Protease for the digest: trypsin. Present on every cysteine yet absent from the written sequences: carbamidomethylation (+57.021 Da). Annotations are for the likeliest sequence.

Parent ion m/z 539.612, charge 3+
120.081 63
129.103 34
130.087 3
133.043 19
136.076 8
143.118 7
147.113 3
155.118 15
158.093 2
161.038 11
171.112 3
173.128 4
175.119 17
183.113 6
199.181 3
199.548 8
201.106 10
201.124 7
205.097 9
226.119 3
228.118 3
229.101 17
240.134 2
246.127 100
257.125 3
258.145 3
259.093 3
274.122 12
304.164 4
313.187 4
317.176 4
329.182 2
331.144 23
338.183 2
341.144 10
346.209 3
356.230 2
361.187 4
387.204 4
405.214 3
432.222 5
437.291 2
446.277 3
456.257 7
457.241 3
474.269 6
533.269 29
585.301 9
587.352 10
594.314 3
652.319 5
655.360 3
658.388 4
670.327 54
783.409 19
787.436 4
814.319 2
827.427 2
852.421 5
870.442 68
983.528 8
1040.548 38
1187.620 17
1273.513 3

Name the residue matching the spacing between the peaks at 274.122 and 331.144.
Here the gap is 57.022, a match for glycine (G) with its residue mass of 57.021.

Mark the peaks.
a2 (246.127), y7 (870.442), F immonium (120.081), y5 (670.327), y9 (1040.548), y4 (533.269), b3 (331.144), a1 (133.043), y6 (783.409), y1 (175.119), y10 (1187.620), b2 (274.122), y10-H2O(2+) (585.301), int. FG (205.097), y8 (983.528), int. LG-CO (143.118), int. LS (201.124), int. LS-H2O (183.113), y5-H2O (652.319), y3 (432.222), int. GVFG (361.187), int. LS-CO (173.128), y2 (304.164), int. LG (171.112), y10(2+) (594.314), int. FGLS (405.214), int. GLS (258.145), int. SLH (338.183), int. GLS-H2O (240.134), y1-NH3 (158.093)

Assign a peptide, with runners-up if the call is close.
CLGVFGLSLHTQER [99%]

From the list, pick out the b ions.
b2 and b3.

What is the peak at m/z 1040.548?
m/z 1040.548 is identified as y9, representing the last 9 residues (GLSLHTQER), charge 1+.

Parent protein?
Transformer-2-related (G4VPR1), residues 76 to 89; the same sequence is also encoded elsewhere (other genes: 1).

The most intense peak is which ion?
Identity of m/z 246.127: a2 - the first 2 residues (CL), charge 1+, minus CO.